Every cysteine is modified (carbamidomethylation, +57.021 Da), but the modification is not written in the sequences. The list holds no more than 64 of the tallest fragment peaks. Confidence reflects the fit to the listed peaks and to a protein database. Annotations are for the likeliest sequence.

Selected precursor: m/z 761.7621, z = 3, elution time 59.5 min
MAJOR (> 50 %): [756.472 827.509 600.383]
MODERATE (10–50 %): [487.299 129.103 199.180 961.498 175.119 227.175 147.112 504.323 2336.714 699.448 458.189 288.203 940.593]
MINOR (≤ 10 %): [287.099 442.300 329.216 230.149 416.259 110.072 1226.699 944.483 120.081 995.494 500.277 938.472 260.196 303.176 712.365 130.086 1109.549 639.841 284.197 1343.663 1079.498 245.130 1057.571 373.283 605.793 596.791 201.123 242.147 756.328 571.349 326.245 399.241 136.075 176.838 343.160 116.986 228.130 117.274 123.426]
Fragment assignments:
y1 +R: 175.119
y2 +Q: 303.176
y3 +L: 416.259
y4 +A: 487.299
y5 +L: 600.383
y6 +V: 699.448
y7 +G: 756.472
y8 +A: 827.509
y9 +L: 940.593
y12 +GND: 1226.699
b2 +TK: 230.149
b3 +V: 329.216
b4 +I: 442.300
b5 +E: 571.349
b10: 1057.571
b13 +GND: 1343.663
y3-NH3: 399.241
internal LQ: 242.147
internal VLA: 284.197
internal GND: 287.099
internal NDL: 343.160
Proposed peptide: TKVIESTQGLGNDLAGVLALQR
Assignment confidence: very high, 99%
Mods: none | Molecular formula: C98H171N29O33 | Monoisotopic mass: 2282.2594 Da | Precursor error: +2.2 ppm | Matched intensity: 56% | Cleavages seen: 14 of 21 | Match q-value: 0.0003 | Protein match: Spectrin beta chain, non-erythrocytic 2 (SPTBN2, O15020) | Protein positions: 978-999 | Species: Homo sapiens | Observed mass: 2282.264 Da | Order taken from the database: T1-K2, S6-L10, G11-D13

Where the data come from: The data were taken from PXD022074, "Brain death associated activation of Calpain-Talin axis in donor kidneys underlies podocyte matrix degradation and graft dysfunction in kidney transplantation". The sample was obtained from Homo sapiens. Experimental condition: run type: fraction series; material: kidney cortex biopsy, pooled; fraction: gel slice 04. The protease here was trypsin. Instrument for these spectra: Q Exactive HF.